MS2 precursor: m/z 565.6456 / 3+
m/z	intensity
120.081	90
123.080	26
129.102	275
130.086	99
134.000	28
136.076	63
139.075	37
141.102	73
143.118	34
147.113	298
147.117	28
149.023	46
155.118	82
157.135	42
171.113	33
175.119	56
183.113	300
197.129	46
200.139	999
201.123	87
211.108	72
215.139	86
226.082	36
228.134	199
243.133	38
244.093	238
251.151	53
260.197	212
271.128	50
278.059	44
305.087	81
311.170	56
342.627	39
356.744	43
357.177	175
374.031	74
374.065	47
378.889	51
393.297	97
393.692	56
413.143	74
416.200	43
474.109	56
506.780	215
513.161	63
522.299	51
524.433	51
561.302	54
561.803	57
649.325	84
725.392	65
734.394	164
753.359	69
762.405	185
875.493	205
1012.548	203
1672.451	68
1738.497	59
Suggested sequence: NLENIVHLIMEEIK (0.99)
Modified residues: none; Theoretical neutral mass: 1693.9073 Da; Bond coverage: 8 of 13; Taxon: Acetivibrio thermocellus; Observed mass: 1693.915 Da
Peak labels: 200.139 a2+, 147.113 y1+, 129.102 y1-H2O+, 244.093 int(EN), 506.780 y8++, 260.197 y2+, 875.493 y7+, 1012.548 y8+, 228.134 b2+, 762.405 y6+, 357.177 b3+, 734.394 y12++, 130.086 y1-NH3+, 215.139 int(LE-CO), 649.325 y5+, 211.108 b2-NH3+, 725.392 y12-H2O++, 251.151 int(HL), 243.133 int(LE), 226.082 int(EN-H2O)

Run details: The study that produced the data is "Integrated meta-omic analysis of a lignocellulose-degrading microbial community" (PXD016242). Sample details: organism: SEM1b microbial consortium (Ruminiclostridium thermocellum, Coprothermobacter proteolyticus, Methanothermobacter thermautotrophicus and others); material: cells from culture; medium: spruce cellulose medium; time: 13 h. Cleavage enzyme: trypsin. Measured on Q Exactive (HCD).